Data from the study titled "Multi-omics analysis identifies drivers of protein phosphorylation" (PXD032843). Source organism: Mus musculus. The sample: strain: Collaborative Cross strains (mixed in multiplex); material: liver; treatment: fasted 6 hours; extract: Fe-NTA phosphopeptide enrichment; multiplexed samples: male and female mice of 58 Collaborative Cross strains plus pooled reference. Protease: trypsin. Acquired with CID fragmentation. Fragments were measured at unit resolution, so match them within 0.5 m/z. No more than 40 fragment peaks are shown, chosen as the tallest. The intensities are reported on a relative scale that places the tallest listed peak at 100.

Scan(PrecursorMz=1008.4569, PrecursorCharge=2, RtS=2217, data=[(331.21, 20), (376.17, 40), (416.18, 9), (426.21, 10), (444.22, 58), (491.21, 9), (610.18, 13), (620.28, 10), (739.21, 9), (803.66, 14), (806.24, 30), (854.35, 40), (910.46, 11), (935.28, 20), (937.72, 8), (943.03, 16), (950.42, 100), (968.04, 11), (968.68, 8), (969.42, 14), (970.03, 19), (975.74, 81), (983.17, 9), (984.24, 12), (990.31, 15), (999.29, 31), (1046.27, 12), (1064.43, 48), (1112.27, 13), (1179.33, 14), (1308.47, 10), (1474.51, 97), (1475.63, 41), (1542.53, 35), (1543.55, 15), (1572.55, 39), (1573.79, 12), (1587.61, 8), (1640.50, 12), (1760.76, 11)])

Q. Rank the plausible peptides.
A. [+229.1629]-TLPS[+79.9663]EDEEGEEDK[+229.1629] (prob. 99%)

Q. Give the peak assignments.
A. y1 at 376.17, y2 at 491.21, y3 at 620.28, y5 at 806.24, y6 at 935.28, y7 at 1064.43, y8 at 1179.33, y9 at 1308.47, y11 at 1572.55, b1 at 331.21, b2 at 444.22, b12 at 1640.50, y7-H2O at 1046.27, y11-H3PO4 at 1474.51, y12-H3PO4 at 1587.61, b2-H2O at 426.21, b4-H3PO4 at 610.18, b5-H3PO4 at 739.21, b6-H3PO4 at 854.35, b8-H3PO4 at 1112.27, b12-H3PO4 at 1542.53, a2 at 416.18, prec-H2O^2 at 999.29, b12-H3PO4 M+1 at 1543.55

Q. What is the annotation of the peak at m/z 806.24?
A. m/z 806.24 is assigned as y5, that is, the last 5 residues (GEEDK), charge 1+.

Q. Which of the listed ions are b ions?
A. b1, b2 and b12.